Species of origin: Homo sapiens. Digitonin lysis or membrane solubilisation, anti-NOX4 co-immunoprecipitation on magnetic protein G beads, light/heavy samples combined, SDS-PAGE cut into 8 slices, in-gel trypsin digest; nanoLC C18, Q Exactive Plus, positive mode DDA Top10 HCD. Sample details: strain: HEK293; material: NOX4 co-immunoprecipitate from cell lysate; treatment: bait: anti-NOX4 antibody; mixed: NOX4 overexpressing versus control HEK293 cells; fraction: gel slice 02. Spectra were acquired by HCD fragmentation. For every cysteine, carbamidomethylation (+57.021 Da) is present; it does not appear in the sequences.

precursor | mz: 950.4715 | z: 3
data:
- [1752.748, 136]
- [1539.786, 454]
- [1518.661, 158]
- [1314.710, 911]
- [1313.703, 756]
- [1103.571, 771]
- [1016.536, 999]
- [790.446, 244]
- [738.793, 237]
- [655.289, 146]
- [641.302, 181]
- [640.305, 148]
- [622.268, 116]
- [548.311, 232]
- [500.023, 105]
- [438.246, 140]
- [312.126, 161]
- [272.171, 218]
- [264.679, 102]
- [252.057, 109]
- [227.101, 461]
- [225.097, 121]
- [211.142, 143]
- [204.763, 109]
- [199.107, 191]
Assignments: y2 = 272.171; y4 = 548.311; y6 = 790.446; y8 = 1016.536; y9 = 1103.571; y11 = 1313.703; y13 = 1539.786; b6 = 640.305; b14-NH3 = 1518.661; PE-CO internal = 199.107; PL internal = 211.142; SH internal = 225.097; PE internal = 227.101; SHS internal = 312.126; y11 M+1 = 1314.710
Interpretation: LQSHSSPEGKEEPEPLSPELEYIPR isolated at M+1 - 90%
Modifications: none; Chemical formula: C125H194N32O44; Bond coverage: 8 of 24; From protein: Probable thioesterase PNKD (PNKD, Q8N490); Residues: 41-65; Organism: Homo sapiens; Neutral mass: 2848.393 Da (M+1 peak); Stretches of unproven order: L1-S6, P7-E12, P13-E14, P15-L16, P18-E19, L20-E21, Y22-I23, P24-R25